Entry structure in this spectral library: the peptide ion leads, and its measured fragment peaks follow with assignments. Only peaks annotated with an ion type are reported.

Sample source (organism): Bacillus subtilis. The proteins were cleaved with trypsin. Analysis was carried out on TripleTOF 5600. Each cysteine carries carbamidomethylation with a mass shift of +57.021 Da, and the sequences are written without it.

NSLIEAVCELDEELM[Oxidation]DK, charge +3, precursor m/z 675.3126
298.134 (282) [b3-NH3+]
315.161 (999) [b3+]
409.172 (503) [y3+]
428.246 (151) [b4+]
458.259 (446) [y4-CH4SO+]
522.258 (371) [y4+]
557.294 (126) [b5+]
587.305 (250) [y5-CH4SO+]
610.323 (174) [b6-H2O+]
611.307 (132) [b6-NH3+]
628.335 (230) [b6+]
651.303 (218) [y5+]
716.344 (245) [y6-CH4SO+]
780.342 (200) [y6+]
831.377 (546) [y7-CH4SO+]
895.384 (440) [y7+]
1008.461 (177) [y8+]
Assignment confidence: very high, 99%